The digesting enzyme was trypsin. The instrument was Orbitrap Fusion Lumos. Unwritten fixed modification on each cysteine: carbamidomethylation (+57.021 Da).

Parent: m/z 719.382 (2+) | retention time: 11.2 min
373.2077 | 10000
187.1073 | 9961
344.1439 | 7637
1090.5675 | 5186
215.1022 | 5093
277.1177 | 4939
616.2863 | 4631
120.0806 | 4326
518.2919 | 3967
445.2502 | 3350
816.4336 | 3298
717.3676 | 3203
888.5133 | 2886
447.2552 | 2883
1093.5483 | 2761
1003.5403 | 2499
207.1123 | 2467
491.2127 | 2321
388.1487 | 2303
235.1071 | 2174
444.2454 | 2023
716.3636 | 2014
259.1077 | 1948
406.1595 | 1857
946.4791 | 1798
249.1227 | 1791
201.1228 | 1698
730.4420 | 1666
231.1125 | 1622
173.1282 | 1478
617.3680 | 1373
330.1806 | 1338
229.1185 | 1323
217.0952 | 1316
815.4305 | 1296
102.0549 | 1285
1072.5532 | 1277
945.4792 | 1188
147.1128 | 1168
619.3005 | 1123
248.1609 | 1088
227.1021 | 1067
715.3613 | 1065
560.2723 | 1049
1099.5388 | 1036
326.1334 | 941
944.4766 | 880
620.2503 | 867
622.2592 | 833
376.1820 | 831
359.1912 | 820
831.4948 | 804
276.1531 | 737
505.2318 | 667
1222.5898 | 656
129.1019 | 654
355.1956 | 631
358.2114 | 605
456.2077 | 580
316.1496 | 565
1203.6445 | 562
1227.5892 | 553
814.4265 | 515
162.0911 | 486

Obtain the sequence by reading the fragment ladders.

The precursor at m/z 719.382 with charge 2+ has a neutral mass of 1436.749 Da.

For the y series, read from the C-terminus and start from water plus a proton (19.018):
y1 147.1128: +128.0950 = K
y2 248.1609: +101.0481 = T
y4 447.2552: +199.0943 = a gap that could be A + Q
y5 518.2919: +71.0367 = A
y6 617.3680: +99.0761 = V
y7 730.4420: +113.0740 = L/I
y8 831.4948: +101.0528 = T
y9 888.5133: +57.0185 = G
y10 1003.5403: +115.0270 = D
y11 1090.5675: +87.0272 = S
y12 1203.6445: +113.0770 = L/I
The last y ion falls 234.11 short of MH+, which corresponds to a gap that could be A + Y, or F + S, or H + P

Combined: <234.11>LSDGTLVA<199.0943>TK. These steps give only the mass of each gap. L = Leu or Ile.

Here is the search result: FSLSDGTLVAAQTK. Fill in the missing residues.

FS accounts for the 234.11 gap (calc. 234.100).
AQ accounts for the 199.0943 gap (calc. 199.096).
Calculated mass 1436.751 Da; observed 1436.749 Da.

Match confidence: confident, 99%
Fragment ions:
1090.5675: y11
120.0806: F immonium
518.2919: y5
888.5133: y9
447.2552: y4
1003.5403: y10
207.1123: a2
235.1071: b2
730.4420: y7
617.3680: y6
330.1806: b3-H2O
217.0952: b2-H2O
1072.5532: y11-H2O
147.1128: y1
248.1609: y2
359.1912: y3-NH3
831.4948: y8
129.1019: y1-H2O
358.2114: y3-H2O
316.1496: int LSD
1203.6445: y12